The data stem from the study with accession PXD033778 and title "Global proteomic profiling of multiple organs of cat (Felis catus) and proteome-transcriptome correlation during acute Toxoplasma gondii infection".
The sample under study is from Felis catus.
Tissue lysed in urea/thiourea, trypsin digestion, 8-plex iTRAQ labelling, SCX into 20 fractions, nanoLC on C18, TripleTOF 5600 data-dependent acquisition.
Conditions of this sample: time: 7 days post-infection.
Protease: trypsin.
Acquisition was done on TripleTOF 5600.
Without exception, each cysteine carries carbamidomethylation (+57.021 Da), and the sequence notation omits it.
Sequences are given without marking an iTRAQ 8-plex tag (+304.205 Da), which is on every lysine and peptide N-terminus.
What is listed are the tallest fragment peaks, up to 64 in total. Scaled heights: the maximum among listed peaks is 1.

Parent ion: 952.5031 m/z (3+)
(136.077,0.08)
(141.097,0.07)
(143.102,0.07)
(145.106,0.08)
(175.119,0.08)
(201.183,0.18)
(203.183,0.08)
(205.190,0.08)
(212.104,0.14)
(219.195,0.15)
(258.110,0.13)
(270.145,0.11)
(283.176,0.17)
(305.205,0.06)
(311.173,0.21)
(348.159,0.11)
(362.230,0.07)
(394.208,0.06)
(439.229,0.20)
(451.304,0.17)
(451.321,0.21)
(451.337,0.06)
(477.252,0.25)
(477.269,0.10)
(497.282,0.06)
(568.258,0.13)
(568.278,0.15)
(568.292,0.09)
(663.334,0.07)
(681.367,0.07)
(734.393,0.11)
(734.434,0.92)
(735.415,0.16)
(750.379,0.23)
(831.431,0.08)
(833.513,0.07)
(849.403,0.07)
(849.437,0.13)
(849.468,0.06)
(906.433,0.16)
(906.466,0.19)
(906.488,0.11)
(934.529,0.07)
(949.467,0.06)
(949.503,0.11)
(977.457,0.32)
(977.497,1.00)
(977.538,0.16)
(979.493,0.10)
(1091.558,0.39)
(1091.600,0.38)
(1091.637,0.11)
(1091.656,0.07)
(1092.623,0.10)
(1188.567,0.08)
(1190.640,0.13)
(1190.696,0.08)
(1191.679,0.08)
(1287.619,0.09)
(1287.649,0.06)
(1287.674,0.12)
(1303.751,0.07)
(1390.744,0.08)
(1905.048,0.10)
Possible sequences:
* GDWSVGAPGGVQEITYTVPADK | firm, 99%
Modified residues: only the fixed ones; Molecular formula: C114[13C]14H199N31[15N]2O40; Theoretical neutral mass: 2854.4962 Da; Precursor error: -3.1 ppm; Protein: K Homology domain-containing protein (FUBP3, A0ABI8APQ5); Residues: 351-372; Precursor neutral mass: 2854.487 Da
Peaks accounted for: 451.321 y1, 734.434 y4, 833.513 y5, 362.230 b1, 477.269 b2, 663.334 b3, 750.379 b4, 849.437 b5, 906.466 b6, 977.497 b7, 1287.674 b11, 831.431 b5-H2O, 949.503 a7, 212.104 internal PGG, 311.173 internal PGGV, 439.229 internal PGGVQ, 568.278 internal PGGVQE, 136.077 immonium Y